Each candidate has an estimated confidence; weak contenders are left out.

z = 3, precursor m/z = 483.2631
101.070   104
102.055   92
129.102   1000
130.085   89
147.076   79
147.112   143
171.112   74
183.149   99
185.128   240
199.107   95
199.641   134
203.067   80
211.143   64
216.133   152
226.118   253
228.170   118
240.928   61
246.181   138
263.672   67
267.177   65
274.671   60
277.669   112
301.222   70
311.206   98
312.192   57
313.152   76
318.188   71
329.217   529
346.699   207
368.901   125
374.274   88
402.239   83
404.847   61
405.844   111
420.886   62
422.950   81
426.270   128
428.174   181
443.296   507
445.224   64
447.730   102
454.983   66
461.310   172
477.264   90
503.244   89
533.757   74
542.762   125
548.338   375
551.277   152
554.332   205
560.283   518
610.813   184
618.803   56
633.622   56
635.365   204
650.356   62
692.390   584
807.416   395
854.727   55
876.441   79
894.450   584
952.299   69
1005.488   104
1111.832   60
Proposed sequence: KVTPQSDGSSSKVK
Confidence: 99%
PTMs: none
Molecular formula: C60H106N18O23
Precursor mass error: -0.2 ppm
Observed mass: 1446.767 Da
What each peak is: y1 = 147.112 | y2 = 246.181 | y3 = 374.274 | y4 = 461.310 | y5 = 548.338 | y5(2+) = 274.671 | y6 = 635.365 | y6(2+) = 318.188 | y7 = 692.390 | y7(2+) = 346.699 | y8 = 807.416 | y9 = 894.450 | y9(2+) = 447.730 | y11(2+) = 560.283 | y12(2+) = 610.813 | b2 = 228.170 | b3 = 329.217 | b4 = 426.270 | b5 = 554.332 | b5(2+) = 277.669 | y1-H2O = 129.102 | y1-NH3 = 130.085 | y4-H2O = 443.296 | y9-H2O = 876.441 | y10-NH3 = 1005.488 | y10-NH3(2+) = 503.244 | y11-H2O(2+) = 551.277 | b2-NH3 = 211.143 | b3-H2O = 311.206 | b3-NH3 = 312.192 | a3 = 301.222 | p-H2O(3+) = 477.264 | TP-CO internal = 171.112 | TP internal = 199.107 | SD internal = 203.067 | SK internal = 216.133 | PQ internal = 226.118 | PQS internal = 313.152 | PQSD internal = 428.174 | imm(Q) = 101.070

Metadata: Sample origin: Homo sapiens. MS2 fragmentation method: HCD.